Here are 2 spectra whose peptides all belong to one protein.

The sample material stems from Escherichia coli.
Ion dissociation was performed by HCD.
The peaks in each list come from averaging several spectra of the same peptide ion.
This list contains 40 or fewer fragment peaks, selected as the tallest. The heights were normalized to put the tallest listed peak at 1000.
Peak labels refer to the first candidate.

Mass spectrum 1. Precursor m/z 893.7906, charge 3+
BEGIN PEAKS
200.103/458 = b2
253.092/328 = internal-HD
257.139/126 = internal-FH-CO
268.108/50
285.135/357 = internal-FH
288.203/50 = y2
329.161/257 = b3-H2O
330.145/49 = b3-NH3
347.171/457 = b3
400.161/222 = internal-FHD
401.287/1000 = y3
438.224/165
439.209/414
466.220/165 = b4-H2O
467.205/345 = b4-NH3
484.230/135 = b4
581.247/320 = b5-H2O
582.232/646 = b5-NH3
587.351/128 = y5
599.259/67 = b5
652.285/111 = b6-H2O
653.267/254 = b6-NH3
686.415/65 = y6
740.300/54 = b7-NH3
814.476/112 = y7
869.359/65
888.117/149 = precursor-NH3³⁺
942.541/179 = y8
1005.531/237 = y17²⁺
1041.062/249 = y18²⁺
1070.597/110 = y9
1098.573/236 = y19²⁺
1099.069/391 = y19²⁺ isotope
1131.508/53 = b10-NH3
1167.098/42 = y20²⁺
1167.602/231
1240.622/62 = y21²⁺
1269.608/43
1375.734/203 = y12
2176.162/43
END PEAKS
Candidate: QAFHDASFMLRPAHQQQVADILR
How sure: 0.99
Other candidates: none

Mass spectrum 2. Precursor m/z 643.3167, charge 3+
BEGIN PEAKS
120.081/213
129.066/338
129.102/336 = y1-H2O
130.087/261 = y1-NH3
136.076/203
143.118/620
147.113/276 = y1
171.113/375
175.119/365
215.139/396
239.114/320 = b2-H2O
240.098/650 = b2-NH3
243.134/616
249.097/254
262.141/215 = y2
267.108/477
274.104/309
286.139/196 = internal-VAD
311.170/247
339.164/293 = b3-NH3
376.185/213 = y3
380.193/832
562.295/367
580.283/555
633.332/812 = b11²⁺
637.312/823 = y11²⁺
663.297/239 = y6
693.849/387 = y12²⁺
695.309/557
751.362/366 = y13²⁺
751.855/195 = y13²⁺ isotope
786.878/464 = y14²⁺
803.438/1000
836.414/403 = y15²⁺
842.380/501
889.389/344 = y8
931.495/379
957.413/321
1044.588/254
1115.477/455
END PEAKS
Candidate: QQVADILRDPEASENDK
How sure: 0.99
Other candidates: none

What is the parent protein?
Fumarate hydratase class I, aerobic (fumA, P0AC33).

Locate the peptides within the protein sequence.
QAFHDASFMLRPAHQQQVADILR (53-75), QQVADILRDPEASENDK (68-84).

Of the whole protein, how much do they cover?
32 of 548 amino acid residues (6%).